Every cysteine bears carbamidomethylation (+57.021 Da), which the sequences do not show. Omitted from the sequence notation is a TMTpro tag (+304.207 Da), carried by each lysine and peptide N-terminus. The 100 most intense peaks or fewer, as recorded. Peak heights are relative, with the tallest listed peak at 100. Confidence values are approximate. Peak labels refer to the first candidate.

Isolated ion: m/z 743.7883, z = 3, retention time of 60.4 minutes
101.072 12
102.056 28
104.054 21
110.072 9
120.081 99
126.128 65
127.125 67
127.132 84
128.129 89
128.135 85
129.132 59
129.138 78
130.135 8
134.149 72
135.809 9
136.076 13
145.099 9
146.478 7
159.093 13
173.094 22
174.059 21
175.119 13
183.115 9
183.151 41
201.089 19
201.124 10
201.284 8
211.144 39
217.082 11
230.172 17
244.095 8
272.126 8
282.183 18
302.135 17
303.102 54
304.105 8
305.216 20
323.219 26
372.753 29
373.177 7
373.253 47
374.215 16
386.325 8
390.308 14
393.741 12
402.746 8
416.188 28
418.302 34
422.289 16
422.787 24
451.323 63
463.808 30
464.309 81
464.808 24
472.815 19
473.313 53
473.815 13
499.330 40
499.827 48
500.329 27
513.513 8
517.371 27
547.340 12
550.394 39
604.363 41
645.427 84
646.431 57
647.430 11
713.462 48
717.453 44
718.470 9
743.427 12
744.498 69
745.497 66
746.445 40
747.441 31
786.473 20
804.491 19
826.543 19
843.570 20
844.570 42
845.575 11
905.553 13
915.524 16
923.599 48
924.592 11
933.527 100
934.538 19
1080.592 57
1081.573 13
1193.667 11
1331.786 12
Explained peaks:
451.323,y1
550.394,y2
713.462,y3
826.543,y4
923.599,y5
418.302,b1
547.340,b2
604.363,b3
717.453,b4
804.491,b5
933.527,b6
1080.592,b7
1193.667,b8
786.473,b5-H2O
915.524,b6-H2O
390.308,a1
102.056,Imm-E
120.081,Imm-F
136.076,Imm-Y
305.216,cleaved tag
126.128,tag reporter
127.125,tag reporter
127.132,tag reporter
128.129,tag reporter
128.135,tag reporter
129.132,tag reporter
129.138,tag reporter
130.135,tag reporter
134.149,tag reporter
934.538,b6 isotope
Sequence: LEGISEFLLPLYVK, very strong, 99%
Formula: C95[13C]14H175N17[15N]4O27 | Theoretical neutral mass: 2228.3317 Da | Error: +5.1 ppm | Bond coverage: 13 of 13 | Protein: Zeta-sarcoglycan (Sgcz, Q8BX51) | Protein's organism: Mus musculus | Residues whose order the peaks leave open: none

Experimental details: Organism(s): Mus musculus. Experimental condition: material: medial prefrontal cortex. Proteolytic enzyme: trypsin. Instrument of acquisition: Orbitrap Fusion Lumos.